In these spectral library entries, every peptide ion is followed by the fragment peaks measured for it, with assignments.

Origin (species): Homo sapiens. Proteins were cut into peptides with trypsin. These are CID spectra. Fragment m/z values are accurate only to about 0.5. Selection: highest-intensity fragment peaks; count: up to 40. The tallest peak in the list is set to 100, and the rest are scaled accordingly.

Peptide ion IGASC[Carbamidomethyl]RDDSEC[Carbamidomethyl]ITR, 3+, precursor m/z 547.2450
#1 764.06 | 100 y13^2+
#2 735.55 | 43 y12^2+
#3 706.04 | 26
#4 764.84 | 18
#5 699.82 | 14 y11^2+
#6 700.44 | 12
#7 541.37 | 10 prec-18^3+
#8 656.56 | 8 y10^2+
#9 736.40 | 7
#10 765.46 | 7 y6
#11 490.82 | 6
#12 755.03 | 5
#13 538.59 | 5
#14 438.35 | 5 b8^2+
#15 529.34 | 3
#16 706.93 | 3
#17 755.84 | 3
#18 171.13 | 2 b2
#19 484.83 | 2
#20 535.33 | 2
#21 726.54 | 2
#22 389.26 | 2 y3
#23 504.34 | 2
#24 532.36 | 2 y4-17
#25 626.42 | 2 b11^2+
#26 678.33 | 2 y5
#27 537.37 | 2 b10-18^2+
#28 276.16 | 2
#29 509.77 | 2
#30 517.26 | 2
#31 576.33 | 2
#32 503.59 | 2
#33 697.52 | 2
#34 766.37 | 2 y6 M+1
#35 530.18 | 2
#36 880.37 | 1 y7
#37 242.15 | 1
#38 453.28 | 1
#39 380.77 | 1
#40 507.32 | 1
Confidence: high, 99%

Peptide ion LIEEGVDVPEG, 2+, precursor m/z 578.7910
#1 765.55 | 100
#2 855.48 | 43 b8
#3 570.83 | 33
#4 302.19 | 31 y3
#5 641.39 | 29 b6
#6 572.40 | 26
#7 516.25 | 20 y5
#8 756.55 | 15 b7
#9 603.97 | 14
#10 511.45 | 11
#11 856.48 | 10 b8 M+1
#12 709.08 | 10
#13 204.13 | 10
#14 510.58 | 10
#15 566.60 | 10
#16 528.41 | 8
#17 527.36 | 8
#18 766.56 | 7
#19 603.13 | 7
#20 713.47 | 7
#21 569.59 | 6
#22 530.53 | 6
#23 529.49 | 6
#24 561.49 | 6
#25 401.21 | 5 y4
#26 460.50 | 5
#27 642.38 | 5 b6 M+1
#28 227.20 | 5 b2
#29 714.45 | 4
#30 562.35 | 4
#31 517.37 | 4 y5 M+1
#32 712.47 | 4
#33 520.55 | 4
#34 539.61 | 4
#35 573.30 | 4
#36 570.21 | 4
#37 541.36 | 4
#38 699.84 | 3
#39 205.10 | 3 y2
#40 664.37 | 3
Confidence: high, 99%